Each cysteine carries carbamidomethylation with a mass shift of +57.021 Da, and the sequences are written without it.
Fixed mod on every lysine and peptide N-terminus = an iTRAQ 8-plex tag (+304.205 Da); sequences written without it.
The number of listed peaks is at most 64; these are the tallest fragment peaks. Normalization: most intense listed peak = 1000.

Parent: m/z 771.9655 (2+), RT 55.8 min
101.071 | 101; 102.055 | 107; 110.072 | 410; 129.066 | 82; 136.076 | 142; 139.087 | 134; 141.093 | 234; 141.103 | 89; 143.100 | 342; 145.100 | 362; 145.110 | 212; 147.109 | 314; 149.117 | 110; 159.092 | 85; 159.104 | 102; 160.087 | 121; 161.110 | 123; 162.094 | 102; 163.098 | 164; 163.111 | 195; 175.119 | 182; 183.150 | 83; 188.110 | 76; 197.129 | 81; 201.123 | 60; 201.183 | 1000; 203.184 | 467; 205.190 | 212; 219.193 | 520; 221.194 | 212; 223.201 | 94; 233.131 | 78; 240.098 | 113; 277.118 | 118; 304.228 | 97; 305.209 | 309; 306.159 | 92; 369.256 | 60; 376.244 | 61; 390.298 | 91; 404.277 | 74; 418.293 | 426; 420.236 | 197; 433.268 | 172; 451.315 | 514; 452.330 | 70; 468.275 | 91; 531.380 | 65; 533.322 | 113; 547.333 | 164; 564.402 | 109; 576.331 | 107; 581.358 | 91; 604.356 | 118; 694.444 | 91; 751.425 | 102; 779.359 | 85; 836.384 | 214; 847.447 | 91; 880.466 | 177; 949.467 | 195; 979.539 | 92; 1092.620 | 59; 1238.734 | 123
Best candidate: IEGFEVLK 0.99
Elemental formula: C58[13C]14H119N15[15N]2O19 | Monoisotopic mass: 1541.9279 Da | Error: -7.4 ppm | Explained intensity: 20% | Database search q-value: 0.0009 | Protein: Protein phosphatase 1 regulatory subunit 7 (PPP1R7, Q15435) | Residues: 91-98 | Taxon: Homo sapiens | Measured neutral mass: 1541.916 Da | Stretches of unproven order: none
Identified fragments: immonium E (102.055); cleaved tag (305.209); a1 (390.298); b1 (418.293); y1 (451.315); b2 (547.333); y2 (564.402); b3 (604.356); b4 (751.425); b5 (880.466); b6 (979.539); b7 (1092.620)

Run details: The analysed material came from Homo sapiens. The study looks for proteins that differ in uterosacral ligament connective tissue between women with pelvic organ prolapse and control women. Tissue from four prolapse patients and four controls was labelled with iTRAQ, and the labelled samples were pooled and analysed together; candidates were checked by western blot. The sample: material: uterosacral ligament connective tissue. Cleavage enzyme: trypsin. Instrument | Q Exactive.